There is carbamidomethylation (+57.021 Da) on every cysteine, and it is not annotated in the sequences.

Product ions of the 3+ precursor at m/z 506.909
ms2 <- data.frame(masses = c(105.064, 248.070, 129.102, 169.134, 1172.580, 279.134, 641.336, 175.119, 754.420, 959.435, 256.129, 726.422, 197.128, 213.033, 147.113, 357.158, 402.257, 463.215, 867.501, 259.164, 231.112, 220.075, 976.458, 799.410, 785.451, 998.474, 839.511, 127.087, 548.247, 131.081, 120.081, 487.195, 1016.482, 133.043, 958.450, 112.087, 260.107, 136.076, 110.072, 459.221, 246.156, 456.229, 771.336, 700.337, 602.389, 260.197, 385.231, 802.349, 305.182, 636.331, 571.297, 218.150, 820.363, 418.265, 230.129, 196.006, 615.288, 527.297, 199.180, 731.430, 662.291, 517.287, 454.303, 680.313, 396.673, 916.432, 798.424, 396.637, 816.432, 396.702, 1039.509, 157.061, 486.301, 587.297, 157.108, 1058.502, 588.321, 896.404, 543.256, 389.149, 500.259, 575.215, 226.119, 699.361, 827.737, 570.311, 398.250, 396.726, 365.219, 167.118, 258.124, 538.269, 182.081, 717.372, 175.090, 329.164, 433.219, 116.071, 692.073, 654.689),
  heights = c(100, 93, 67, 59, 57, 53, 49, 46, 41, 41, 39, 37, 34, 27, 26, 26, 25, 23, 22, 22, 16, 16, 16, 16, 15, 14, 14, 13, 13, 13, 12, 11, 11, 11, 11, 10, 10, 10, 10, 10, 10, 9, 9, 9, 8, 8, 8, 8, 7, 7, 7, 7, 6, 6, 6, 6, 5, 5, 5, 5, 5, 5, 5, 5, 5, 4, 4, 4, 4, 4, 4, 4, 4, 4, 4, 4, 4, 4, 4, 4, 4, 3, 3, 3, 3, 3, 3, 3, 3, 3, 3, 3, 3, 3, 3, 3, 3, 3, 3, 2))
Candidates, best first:
1. SCVPVCVEADARR, confident, 99%
Chemical formula: C60H103N21O21S2
Calculated mass: 1517.7079 Da
Intensity explained: 32%
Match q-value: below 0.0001
Protein match: UPAR/Ly6 domain-containing protein (A0A3Q0KD07)
Organism: Schistosoma mansoni
Precursor neutral mass: 1517.705 Da
Marked peaks: [(112.087, "Imm-R-NH3"), (133.043, "Imm-C(cam)"), (157.108, "y1-H2O"), (175.119, "y1"), (220.075, "a2"), (248.070, "b2"), (357.158, "int CVP"), (385.231, "y3-NH3"), (389.149, "int CVE"), (402.257, "y3"), (456.229, "int CVPV"), (500.259, "y4-NH3"), (517.287, "y4"), (538.269, "y9^2+"), (543.256, "b5"), (570.311, "y5-H2O"), (571.297, "y5-NH3"), (588.321, "y5"), (636.331, "y11^2+"), (699.361, "y6-H2O"), (700.337, "y6-NH3"), (717.372, "y6"), (798.424, "y7-H2O"), (799.410, "y7-NH3"), (802.349, "b7"), (816.432, "y7"), (958.450, "y8-H2O"), (959.435, "y8-NH3"), (976.458, "y8"), (1058.502, "y9-NH3"), (1172.580, "y10")]

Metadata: Sample origin: Schistosoma mansoni. Digested with trypsin.